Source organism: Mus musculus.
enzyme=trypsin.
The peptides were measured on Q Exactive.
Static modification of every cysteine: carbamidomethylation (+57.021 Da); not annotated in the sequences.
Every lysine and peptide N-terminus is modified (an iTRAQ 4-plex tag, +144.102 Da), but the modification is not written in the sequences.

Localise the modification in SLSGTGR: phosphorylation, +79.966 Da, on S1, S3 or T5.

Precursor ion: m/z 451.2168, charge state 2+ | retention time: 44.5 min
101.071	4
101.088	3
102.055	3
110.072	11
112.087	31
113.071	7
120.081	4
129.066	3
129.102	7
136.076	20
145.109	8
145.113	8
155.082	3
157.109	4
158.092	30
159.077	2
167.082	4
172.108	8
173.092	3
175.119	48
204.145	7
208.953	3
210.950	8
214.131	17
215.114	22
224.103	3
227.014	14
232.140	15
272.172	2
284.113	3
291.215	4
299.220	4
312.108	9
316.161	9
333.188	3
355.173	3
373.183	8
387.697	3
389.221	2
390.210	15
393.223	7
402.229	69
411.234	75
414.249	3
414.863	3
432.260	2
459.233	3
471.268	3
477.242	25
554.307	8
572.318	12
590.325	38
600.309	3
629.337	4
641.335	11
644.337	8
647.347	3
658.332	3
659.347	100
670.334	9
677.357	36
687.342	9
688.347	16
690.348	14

The site is S1, that is, S[Phospho]LSGTGR. The site that agrees with b1 at 312.108, y5 at 477.242 and y6 at 590.325 is S1 and not S3. S1, not T5, is consistent with y4 at 390.210, y5 at 477.242 and y6 at 590.325.

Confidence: 0.99
Fragment assignments:
112.087	imm R-NH3
145.109	intact tag
157.109	y1-H2O
158.092	y1-NH3
175.119	y1
214.131	y2-H2O
215.114	y2-NH3
232.140	y2
284.113	a1
312.108	b1
316.161	y3-NH3
333.188	y3
373.183	y4-NH3
390.210	y4
402.229	precursor-H3PO4++
414.249	b3-H3PO4
459.233	y5-H2O
471.268	b4-H3PO4
477.242	y5
572.318	b5-H3PO4
590.325	y6
629.337	b6-H3PO4